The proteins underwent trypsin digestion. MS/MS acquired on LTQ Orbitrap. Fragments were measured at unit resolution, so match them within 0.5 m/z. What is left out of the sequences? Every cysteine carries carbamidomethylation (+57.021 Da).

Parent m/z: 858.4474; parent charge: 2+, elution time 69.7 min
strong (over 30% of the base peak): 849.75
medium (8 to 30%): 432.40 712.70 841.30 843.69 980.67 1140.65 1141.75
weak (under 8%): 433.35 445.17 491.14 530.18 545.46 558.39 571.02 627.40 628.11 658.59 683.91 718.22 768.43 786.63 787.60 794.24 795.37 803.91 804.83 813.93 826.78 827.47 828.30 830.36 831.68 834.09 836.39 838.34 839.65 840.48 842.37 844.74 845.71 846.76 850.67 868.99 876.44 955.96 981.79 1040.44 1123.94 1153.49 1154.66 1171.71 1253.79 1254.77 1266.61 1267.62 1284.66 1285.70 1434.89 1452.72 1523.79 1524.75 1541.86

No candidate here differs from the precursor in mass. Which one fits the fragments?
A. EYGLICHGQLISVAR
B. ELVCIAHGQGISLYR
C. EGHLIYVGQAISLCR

Option A: EYGLICHGQLISVAR.

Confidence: very strong, 99%
Fragment matches: y4 = 432.40, y4 iso1 = 433.35, y5 = 545.46, y10^2 = 571.02, y11^2 = 627.40, y6 = 658.59, y13^2 = 712.70, y7 = 786.63, y7 iso1 = 787.60, y14^2 = 794.24, y8 = 843.69, y8 iso1 = 844.74, parent-H2O^2 = 849.75, y9 = 980.67, y9 iso1 = 981.79, y10 = 1140.65, y10 iso1 = 1141.75, b10 = 1171.71, y11 = 1253.79, y11 iso1 = 1254.77, b11-H2O = 1266.61, b11-H2O iso1 = 1267.62, b11 = 1284.66, b11 iso1 = 1285.70, b14-H2O = 1523.79, b14-H2O iso1 = 1524.75, b14 = 1541.86